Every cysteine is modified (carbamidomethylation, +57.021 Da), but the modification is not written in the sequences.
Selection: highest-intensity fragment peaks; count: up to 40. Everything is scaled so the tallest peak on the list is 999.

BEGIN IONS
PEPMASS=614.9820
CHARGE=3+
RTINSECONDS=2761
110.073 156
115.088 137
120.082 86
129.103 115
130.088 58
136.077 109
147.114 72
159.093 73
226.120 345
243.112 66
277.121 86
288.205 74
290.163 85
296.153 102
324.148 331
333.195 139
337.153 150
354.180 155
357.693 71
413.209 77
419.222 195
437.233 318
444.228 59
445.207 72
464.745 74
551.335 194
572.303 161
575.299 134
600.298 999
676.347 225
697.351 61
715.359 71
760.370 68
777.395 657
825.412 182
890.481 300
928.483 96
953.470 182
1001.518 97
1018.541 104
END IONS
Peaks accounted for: 147.114 y1 +K, 333.195 y2 +W, 575.299 y4 +NQ, 676.347 y5 +T, 777.395 y6 +T, 890.481 y7 +I, 1018.541 y8 +Q, 324.148 b2 +HW, 437.233 b3 +L, 600.298 b4 +Y, 697.351 b5 +P, 825.412 b6 +Q, 413.209 b6^2, 953.470 b7 +Q, 129.103 y1-H2O, 130.088 y1-NH3, 444.228 y3-NH3, 760.370 y6-NH3, 1001.518 y8-NH3, 419.222 b3-H2O, 296.153 a2, 572.303 a4, 226.120 int(PQ), 243.112 int(NQ), 354.180 int(PQQ), 445.207 int(TTNQ), 110.073 immonium H, 136.077 immonium Y, 159.093 immonium W
Best match: HWLYPQQITTNQWK, probability 90%
PTMs: none
Error: +1.6 ppm
Cleavages seen: 11 of 13
Protein match: tRNA wybutosine-synthesizing protein 2 homolog (TRMT12, Q53H54)
Position in protein: 359-372
Precursor neutral mass: 1841.924 Da
Order not shown by the fragments: H1-W2, N11-Q12

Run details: The biological material was derived from Homo sapiens. Fragmentation used: HCD.